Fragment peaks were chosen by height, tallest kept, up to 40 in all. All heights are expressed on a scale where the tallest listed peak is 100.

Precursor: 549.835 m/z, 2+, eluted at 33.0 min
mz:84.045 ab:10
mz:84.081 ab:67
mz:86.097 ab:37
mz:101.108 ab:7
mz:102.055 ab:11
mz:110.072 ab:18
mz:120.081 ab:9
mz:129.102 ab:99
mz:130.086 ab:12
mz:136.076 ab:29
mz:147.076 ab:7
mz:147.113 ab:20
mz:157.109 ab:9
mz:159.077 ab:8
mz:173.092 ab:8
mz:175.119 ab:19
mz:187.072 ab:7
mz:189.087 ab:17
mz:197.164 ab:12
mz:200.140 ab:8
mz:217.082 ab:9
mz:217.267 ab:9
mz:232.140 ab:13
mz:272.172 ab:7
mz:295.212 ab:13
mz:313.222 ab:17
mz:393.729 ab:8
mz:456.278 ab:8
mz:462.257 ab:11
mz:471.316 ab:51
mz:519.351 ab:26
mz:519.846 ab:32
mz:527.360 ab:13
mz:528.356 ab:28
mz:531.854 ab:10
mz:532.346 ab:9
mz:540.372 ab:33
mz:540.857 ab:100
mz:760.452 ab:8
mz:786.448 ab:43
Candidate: KALPSASLVGR (0.90)
Intensity explained: 28%
Bond coverage: 4 of 10
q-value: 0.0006
From protein: Death-inducer obliterator 1 (Dido1, Q8C9B9)
Taxon: Mus musculus
Order not fixed by the main ion series: K1-A2, P4-V9
Fragment matches:
mz,ion
175.119,y1
232.140,y2
786.448,y8
393.729,y8^2+
200.140,b2
313.222,b3
157.109,y1-18
295.212,b3-18
101.108,a1
84.081,K-17 immonium
86.097,L/I immonium

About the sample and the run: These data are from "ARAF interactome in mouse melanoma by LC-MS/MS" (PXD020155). Organism(s): Mus musculus. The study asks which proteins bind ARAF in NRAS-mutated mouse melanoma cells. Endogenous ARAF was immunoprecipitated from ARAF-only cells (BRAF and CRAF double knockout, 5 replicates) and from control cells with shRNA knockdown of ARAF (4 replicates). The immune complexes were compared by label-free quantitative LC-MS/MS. Experimental condition: strain: NRAS-mutated mouse melanoma cells; material: cultured melanoma cells; medium: HAM F-12 with 10% fetal bovine serum; extract: anti-ARAF immunoprecipitation, on-bead tryptic digest. Peptides were produced with trypsin as the protease. Data were collected with HCD fragmentation on Q Exactive HF-X.